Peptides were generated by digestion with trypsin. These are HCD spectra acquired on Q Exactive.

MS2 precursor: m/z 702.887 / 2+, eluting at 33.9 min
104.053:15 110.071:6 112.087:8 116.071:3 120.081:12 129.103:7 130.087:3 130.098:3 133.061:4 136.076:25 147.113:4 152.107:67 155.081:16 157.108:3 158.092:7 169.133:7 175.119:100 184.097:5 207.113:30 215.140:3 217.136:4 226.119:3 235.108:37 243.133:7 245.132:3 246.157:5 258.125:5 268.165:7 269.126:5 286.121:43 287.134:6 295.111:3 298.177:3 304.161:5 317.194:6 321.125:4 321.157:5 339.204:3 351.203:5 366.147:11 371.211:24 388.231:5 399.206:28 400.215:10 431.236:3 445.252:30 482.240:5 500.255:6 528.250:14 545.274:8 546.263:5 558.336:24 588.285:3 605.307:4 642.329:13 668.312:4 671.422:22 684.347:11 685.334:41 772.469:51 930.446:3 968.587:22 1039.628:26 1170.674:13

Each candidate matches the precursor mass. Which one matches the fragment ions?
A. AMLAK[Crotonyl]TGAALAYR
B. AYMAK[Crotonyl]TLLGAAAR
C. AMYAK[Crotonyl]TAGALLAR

B - AYMAK[Crotonyl]TLLGAAAR. The number of matched b and y ions is 1 for A, 13 for B and 7 for C.

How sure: 99%
Fragment assignments: 104.053 -> M immonium; 112.087 -> R-17 immonium; 136.076 -> Y immonium; 157.108 -> y1-18; 158.092 -> y1-17; 175.119 -> y1; 207.113 -> a2; 215.140 -> int(TL); 235.108 -> b2; 246.157 -> y2; 268.165 -> int(AK[Crotonyl]); 295.111 -> int(YM); 298.177 -> int(K[Crotonyl]T); 317.194 -> y3; 366.147 -> b3; 388.231 -> y4; 399.206 -> int(MAK[Crotonyl]); 445.252 -> y5; 500.255 -> int(MAK[Crotonyl]T); 558.336 -> y6; 671.422 -> y7; 772.469 -> y8; 968.587 -> y9; 1039.628 -> y10; 1170.674 -> y11